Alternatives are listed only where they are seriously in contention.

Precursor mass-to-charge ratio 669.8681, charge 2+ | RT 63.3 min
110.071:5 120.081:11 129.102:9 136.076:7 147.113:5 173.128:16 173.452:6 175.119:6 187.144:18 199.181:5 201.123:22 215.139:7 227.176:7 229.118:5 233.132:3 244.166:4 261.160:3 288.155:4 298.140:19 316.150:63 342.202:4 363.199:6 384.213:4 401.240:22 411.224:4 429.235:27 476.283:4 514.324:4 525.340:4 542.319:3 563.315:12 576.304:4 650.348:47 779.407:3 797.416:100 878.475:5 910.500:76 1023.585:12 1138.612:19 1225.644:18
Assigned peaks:
| m/z | ion |
|---|---|
| 175.119 | y(1) |
| 363.199 | y(3) |
| 476.283 | y(4) |
| 563.315 | y(5) |
| 650.348 | y(6) |
| 797.416 | y(7) |
| 910.500 | y(8) |
| 1023.585 | y(9) |
| 1138.612 | y(10) |
| 1225.644 | y(11) |
| 201.123 | b(2) |
| 316.150 | b(3) |
| 429.235 | b(4) |
| 542.319 | b(5) |
| 779.407 | y(7)-H2O |
| 298.140 | b(3)-H2O |
| 411.224 | b(4)-H2O |
| 173.128 | a(2) |
| 288.155 | a(3) |
| 401.240 | a(4) |
| 514.324 | a(5) |
| 199.181 | int. IL-CO |
| 227.176 | int. IL |
| 229.118 | int. DI |
| 261.160 | int. LF |
| 342.202 | int. DIL |
| 120.081 | imm. F |
Peptide: ISDILFSSLSTR
How sure: 99%
Monoisotopic mass: 1337.7191 Da; Protein match: diguanylate cyclase (SMUL_0525, A0AA86DYM5); Residues: 87-98; Species: Sulfurospirillum multivorans; Order taken from the database: S10-T11

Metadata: Species listed for the study: Sulfurospirillum multivorans and Sulfurospirillum cavolei NBRC 109482. Sample details: material: cells; extract: crude extract, short SDS gel cleanup. Enzyme: trypsin. For these measurements the instrument was Orbitrap Fusion and fragmentation was done by HCD.